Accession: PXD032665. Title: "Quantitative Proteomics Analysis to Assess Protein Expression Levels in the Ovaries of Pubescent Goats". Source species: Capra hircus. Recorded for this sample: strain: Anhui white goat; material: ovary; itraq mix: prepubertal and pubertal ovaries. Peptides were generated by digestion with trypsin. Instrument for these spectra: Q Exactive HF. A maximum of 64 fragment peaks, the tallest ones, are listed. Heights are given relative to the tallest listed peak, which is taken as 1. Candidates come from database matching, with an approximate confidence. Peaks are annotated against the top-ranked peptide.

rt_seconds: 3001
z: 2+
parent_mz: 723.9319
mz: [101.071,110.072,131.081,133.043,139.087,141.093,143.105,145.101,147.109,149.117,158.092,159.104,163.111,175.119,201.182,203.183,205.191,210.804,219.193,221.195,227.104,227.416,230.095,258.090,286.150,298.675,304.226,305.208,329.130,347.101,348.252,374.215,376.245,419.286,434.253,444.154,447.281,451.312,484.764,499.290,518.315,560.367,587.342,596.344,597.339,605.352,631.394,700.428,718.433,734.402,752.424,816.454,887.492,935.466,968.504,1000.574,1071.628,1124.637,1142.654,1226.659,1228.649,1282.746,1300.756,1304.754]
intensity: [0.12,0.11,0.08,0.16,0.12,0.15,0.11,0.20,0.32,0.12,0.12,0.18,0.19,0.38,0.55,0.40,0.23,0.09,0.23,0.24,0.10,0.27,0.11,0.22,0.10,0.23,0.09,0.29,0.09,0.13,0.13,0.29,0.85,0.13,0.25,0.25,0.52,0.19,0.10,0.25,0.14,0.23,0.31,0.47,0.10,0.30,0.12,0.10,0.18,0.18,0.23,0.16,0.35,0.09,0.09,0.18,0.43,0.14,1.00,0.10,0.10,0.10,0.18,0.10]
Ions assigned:
| m/z | ion |
|---|---|
| 175.119 | y1 +R |
| 374.215 | y3 +AQ |
| 816.454 | y7 |
| 887.492 | y8 +A |
| 1000.574 | y9 +I |
| 1071.628 | y10 +A |
| 376.245 | b1 +[+304.2054]-A |
| 447.281 | b2 +A |
| 560.367 | b3 +I |
| 718.433 | b5 +AS |
| 158.092 | y1-17 |
| 286.150 | y2-17 |
| 700.428 | b5-18 |
| 348.252 | a1 |
| 419.286 | a2 |
| 101.071 | immonium Q |
Best hit: [+304.2054]-AAIASLLEAQR
Match confidence: firm
Alternative assignments: none
Modified residues: an iTRAQ 8-plex tag on the N-terminus
Calculated monoisotopic mass: 1445.8509 Da
Explained intensity: 30%
Bonds covered: 7 of 10
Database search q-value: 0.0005